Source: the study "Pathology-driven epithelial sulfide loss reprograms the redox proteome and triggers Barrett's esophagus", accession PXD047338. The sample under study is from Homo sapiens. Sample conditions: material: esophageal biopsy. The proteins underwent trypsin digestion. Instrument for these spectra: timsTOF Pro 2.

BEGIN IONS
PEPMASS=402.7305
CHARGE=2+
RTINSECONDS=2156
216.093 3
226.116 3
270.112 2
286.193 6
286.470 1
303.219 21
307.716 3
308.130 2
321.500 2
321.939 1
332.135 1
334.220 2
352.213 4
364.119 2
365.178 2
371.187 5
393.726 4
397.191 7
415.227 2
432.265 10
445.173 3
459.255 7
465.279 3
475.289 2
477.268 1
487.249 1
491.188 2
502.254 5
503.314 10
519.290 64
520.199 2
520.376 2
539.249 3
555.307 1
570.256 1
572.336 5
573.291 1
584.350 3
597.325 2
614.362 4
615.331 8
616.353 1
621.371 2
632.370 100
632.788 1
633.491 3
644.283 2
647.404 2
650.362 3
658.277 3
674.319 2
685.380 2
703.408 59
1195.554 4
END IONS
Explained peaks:
| m/z | ion |
|---|---|
| 303.219 | y2 |
| 432.265 | y3 |
| 519.290 | y4 |
| 632.370 | y5 |
| 703.408 | y6 |
| 352.213 | y6²⁺ |
| 502.254 | b5 |
| 286.193 | y2-NH3 |
| 415.227 | y3-NH3 |
| 614.362 | y5-H2O |
| 393.726 | precursor-H2O²⁺ |
Assignment: TALSEKR (prob. 98%)
Elemental formula: C33H61N11O12; Monoisotopic mass: 803.4501 Da; Mass error: -4.6 ppm; Explained intensity: 70%; Bonds covered: 5 of 6; Protein match: Prelamin-A/C (LMNA, P02545); Location: 150-156; Organism: Homo sapiens; Neutral mass: 803.446 Da